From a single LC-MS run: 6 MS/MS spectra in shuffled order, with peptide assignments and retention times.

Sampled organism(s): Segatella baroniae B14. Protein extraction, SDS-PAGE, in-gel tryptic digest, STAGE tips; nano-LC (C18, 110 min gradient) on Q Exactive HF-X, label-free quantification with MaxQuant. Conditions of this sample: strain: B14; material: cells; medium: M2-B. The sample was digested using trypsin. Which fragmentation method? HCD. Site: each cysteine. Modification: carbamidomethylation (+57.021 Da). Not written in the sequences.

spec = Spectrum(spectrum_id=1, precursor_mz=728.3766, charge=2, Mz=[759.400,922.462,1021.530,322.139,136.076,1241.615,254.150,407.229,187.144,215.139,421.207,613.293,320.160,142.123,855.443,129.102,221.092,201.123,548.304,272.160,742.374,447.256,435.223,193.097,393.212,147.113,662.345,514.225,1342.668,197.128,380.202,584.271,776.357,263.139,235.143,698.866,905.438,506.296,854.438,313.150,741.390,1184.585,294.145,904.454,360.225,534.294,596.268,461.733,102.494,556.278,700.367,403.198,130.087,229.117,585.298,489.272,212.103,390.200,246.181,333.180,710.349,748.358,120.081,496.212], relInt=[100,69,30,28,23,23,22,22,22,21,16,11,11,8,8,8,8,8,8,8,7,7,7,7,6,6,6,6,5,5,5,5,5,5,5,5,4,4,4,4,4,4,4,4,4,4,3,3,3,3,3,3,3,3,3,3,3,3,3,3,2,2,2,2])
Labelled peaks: [(147.11, "y1"), (246.18, "y2"), (360.23, "y3"), (447.26, "y4"), (548.30, "y5"), (662.35, "y6"), (759.40, "y7"), (380.20, "y7(2+)"), (922.46, "y8"), (461.73, "y8(2+)"), (1021.53, "y9"), (1184.59, "y10"), (1241.62, "y11"), (1342.67, "y12"), (215.14, "b2"), (272.16, "b3"), (435.22, "b4"), (534.29, "b5"), (129.10, "y1-18"), (130.09, "y1-17"), (741.39, "y7-18"), (742.37, "y7-17"), (904.45, "y8-18"), (905.44, "y8-17"), (197.13, "b2-18"), (254.15, "b3-18"), (187.14, "a2"), (407.23, "a4"), (506.30, "a5"), (193.10, "internal GY-28"), (212.10, "internal PN"), (221.09, "internal GY"), (235.14, "internal YV-28"), (263.14, "internal YV"), (313.15, "internal PNT"), (320.16, "internal GYV"), (322.14, "internal TGY"), (421.21, "internal TGYV"), (514.23, "internal PNTSN"), (613.29, "internal PNTSNV"), (136.08, "Imm-Y")]
Suggested sequence: ITGYVYPNTSNVK
Estimated probability: 0.99
Runners-up: none
tR = 48.7 min

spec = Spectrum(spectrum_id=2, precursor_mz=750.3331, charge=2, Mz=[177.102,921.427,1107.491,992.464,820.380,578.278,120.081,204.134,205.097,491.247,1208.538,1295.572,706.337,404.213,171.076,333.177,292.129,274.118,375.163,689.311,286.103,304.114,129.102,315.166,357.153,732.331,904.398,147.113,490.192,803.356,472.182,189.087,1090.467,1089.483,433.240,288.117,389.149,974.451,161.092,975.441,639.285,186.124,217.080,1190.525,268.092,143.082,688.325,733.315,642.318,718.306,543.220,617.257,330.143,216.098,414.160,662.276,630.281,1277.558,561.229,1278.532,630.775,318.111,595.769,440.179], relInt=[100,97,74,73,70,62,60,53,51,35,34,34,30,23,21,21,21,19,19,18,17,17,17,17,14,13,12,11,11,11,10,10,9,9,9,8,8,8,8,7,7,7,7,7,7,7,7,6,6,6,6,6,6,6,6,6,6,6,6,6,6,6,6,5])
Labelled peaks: [(147.11, "y1"), (204.13, "y2"), (333.18, "y3"), (404.21, "y4"), (491.25, "y5"), (578.28, "y6"), (706.34, "y7"), (820.38, "y8"), (921.43, "y9"), (992.46, "y10"), (1107.49, "y11"), (1208.54, "y12"), (1295.57, "y13"), (205.10, "b2"), (292.13, "b3"), (129.10, "y1-18"), (186.12, "y2-18"), (315.17, "y3-18"), (688.33, "y7-18"), (689.31, "y7-17"), (803.36, "y8-17"), (904.40, "y9-17"), (974.45, "y10-18"), (975.44, "y10-17"), (1089.48, "y11-18"), (1090.47, "y11-17"), (1190.53, "y12-18"), (595.77, "y12-18(2+)"), (1277.56, "y13-18"), (639.29, "y13-18(2+)"), (274.12, "b3-18"), (375.16, "b4-18"), (490.19, "b5-18"), (561.23, "b6-18"), (662.28, "b7-18"), (1278.53, "b13-18"), (177.10, "a2"), (161.09, "internal ST-28"), (171.08, "internal ST-18"), (189.09, "internal ST"), (216.10, "internal TN"), (217.08, "internal TD"), (286.10, "internal STD-18"), (288.12, "internal TDA"), (304.11, "internal STD"), (330.14, "internal NQS"), (120.08, "Imm-F")]
Suggested sequence: GFSTDATNQSSAEGK
Estimated probability: 0.99
Runners-up: none
tR = 32.2 min

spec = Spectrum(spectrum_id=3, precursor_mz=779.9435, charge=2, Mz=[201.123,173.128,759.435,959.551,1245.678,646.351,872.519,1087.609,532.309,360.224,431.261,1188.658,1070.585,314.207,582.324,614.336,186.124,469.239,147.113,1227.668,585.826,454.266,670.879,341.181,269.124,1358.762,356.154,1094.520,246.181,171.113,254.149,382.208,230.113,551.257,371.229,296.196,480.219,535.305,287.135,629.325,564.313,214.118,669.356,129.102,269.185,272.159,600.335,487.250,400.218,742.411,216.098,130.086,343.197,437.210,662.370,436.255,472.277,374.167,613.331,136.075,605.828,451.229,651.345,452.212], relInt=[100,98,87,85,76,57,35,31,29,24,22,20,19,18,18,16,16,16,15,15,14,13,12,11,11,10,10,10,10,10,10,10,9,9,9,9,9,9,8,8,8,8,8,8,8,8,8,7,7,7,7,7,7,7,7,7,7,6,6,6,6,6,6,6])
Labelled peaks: [(147.11, "y1"), (246.18, "y2"), (360.22, "y3"), (431.26, "y4"), (532.31, "y5"), (646.35, "y6"), (759.44, "y7"), (872.52, "y8"), (959.55, "y9"), (1087.61, "y10"), (1188.66, "y11"), (1245.68, "y12"), (1358.76, "y13"), (201.12, "b2"), (314.21, "b3"), (371.23, "b4"), (472.28, "b5"), (600.34, "b6"), (129.10, "y1-18"), (130.09, "y1-17"), (343.20, "y3-17"), (629.33, "y6-17"), (742.41, "y7-17"), (1070.59, "y10-17"), (535.31, "y10-18(2+)"), (585.83, "y11-18(2+)"), (1227.67, "y12-18"), (614.34, "y12-18(2+)"), (670.88, "y13-18(2+)"), (296.20, "b3-18"), (454.27, "b5-18"), (582.32, "b6-18"), (669.36, "b7-18"), (173.13, "a2"), (171.11, "internal IG"), (186.12, "internal NV-28"), (214.12, "internal NV"), (216.10, "internal QS"), (230.11, "internal TQ"), (254.15, "internal IGT-18"), (269.12, "internal GTQ-18"), (272.16, "internal IGT"), (287.14, "internal GTQ"), (374.17, "internal GTQS"), (400.22, "internal IGTQ")]
Suggested sequence: SLIGTQSILNTANVK
Estimated probability: 0.99
Runners-up: none
tR = 64.4 min

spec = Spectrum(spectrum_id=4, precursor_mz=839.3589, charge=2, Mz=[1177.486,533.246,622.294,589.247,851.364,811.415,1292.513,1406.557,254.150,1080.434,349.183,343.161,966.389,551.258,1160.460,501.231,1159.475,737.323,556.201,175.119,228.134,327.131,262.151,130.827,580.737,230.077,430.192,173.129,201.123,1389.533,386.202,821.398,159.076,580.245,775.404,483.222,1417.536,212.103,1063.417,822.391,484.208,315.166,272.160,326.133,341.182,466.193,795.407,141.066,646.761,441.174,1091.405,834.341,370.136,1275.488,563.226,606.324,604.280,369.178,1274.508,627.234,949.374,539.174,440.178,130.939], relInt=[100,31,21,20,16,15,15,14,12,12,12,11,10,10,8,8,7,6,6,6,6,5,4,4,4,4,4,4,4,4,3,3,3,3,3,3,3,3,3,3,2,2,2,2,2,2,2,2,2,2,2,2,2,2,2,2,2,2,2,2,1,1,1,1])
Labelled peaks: [(175.12, "y1"), (262.15, "y2"), (349.18, "y3"), (551.26, "y4"), (622.29, "y5"), (737.32, "y6"), (851.36, "y7"), (966.39, "y8"), (1080.43, "y9"), (1177.49, "y10"), (589.25, "y10(2+)"), (1292.51, "y11"), (646.76, "y11(2+)"), (1406.56, "y12"), (159.08, "b2"), (272.16, "b3"), (386.20, "b4"), (501.23, "b5"), (533.25, "y4-18"), (604.28, "y5-18"), (834.34, "y7-17"), (949.37, "y8-17"), (1063.42, "y9-17"), (1159.48, "y10-18"), (1160.46, "y10-17"), (580.25, "y10-18(2+)"), (580.74, "y10-17(2+)"), (1274.51, "y11-18"), (1275.49, "y11-17"), (1389.53, "y12-17"), (141.07, "b2-18"), (254.15, "b3-18"), (369.18, "b4-17"), (483.22, "b5-18"), (484.21, "b5-17"), (173.13, "internal SI-28"), (201.12, "internal SI"), (212.10, "internal PN"), (228.13, "internal IN"), (230.08, "internal ND"), (315.17, "internal SIN"), (327.13, "internal NDP"), (343.16, "internal IND"), (430.19, "internal SIND"), (441.17, "internal NDPN"), (556.20, "internal PNDND"), (627.23, "internal PNDNDA")]
Suggested sequence: ASINDPNDNDAW(ox)SSR
Estimated probability: 0.90
Runners-up: none
tR = 38.5 min

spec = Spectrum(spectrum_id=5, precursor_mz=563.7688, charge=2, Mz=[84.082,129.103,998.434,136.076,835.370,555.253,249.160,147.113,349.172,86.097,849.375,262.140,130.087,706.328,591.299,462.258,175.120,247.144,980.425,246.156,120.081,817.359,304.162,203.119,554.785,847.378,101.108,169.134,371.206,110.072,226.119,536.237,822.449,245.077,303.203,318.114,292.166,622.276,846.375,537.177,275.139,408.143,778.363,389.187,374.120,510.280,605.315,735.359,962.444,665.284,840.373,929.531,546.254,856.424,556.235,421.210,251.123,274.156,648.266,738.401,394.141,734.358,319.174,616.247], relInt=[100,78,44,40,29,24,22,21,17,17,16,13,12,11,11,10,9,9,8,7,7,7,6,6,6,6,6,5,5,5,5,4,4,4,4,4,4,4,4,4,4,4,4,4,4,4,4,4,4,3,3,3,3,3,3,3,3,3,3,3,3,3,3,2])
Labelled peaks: [(147.11, "y1"), (262.14, "y2"), (349.17, "y3"), (462.26, "y4"), (591.30, "y5"), (706.33, "y6"), (835.37, "y7"), (998.43, "y8"), (292.17, "b2"), (421.21, "b3"), (536.24, "b4"), (665.28, "b5"), (778.36, "b6"), (980.43, "b8"), (129.10, "y1-18"), (130.09, "y1-17"), (817.36, "y7-18"), (274.16, "b2-18"), (275.14, "b2-17"), (847.38, "b7-18"), (101.11, "a1"), (555.25, "p-17(2+)"), (245.08, "internal ED"), (374.12, "internal EDE"), (408.14, "internal YED"), (84.08, "Imm-K-17"), (86.10, "Imm-L/I"), (136.08, "Imm-Y")]
Suggested sequence: KYEDELSDK
Estimated probability: 0.99
Runners-up: none
tR = 30.9 min

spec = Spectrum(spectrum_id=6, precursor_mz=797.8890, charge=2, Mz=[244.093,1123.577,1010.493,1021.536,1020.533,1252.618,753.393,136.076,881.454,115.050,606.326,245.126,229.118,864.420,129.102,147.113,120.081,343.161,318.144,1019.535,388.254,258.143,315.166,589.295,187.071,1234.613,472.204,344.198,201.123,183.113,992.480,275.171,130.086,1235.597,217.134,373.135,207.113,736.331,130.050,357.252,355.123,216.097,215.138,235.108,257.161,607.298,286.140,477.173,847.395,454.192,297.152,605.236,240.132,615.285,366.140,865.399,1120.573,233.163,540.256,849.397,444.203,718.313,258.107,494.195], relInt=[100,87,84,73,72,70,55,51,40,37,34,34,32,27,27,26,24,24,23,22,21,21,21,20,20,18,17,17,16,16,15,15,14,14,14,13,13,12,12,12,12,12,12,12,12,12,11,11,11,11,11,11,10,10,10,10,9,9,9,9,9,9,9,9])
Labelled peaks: [(147.11, "y1"), (275.17, "y2"), (388.25, "y3"), (606.33, "y4"), (753.39, "y5"), (881.45, "y6"), (1010.49, "y7"), (1123.58, "y8"), (1252.62, "y9"), (115.05, "b2"), (244.09, "b3"), (343.16, "b4"), (472.20, "b5"), (129.10, "y1-18"), (130.09, "y1-17"), (257.16, "y2-18"), (258.14, "y2-17"), (589.30, "y4-17"), (864.42, "y6-17"), (992.48, "y7-18"), (1234.61, "y9-18"), (1235.60, "y9-17"), (454.19, "b5-18"), (216.10, "a3"), (315.17, "a4"), (187.07, "internal GE"), (201.12, "internal EV-28"), (229.12, "internal EV"), (258.11, "internal EQ"), (286.14, "internal GEV"), (120.08, "Imm-F")]
Suggested sequence: GGEVELEQFW(diox)LQK
Estimated probability: 0.90
Runners-up: none
tR = 70.5 min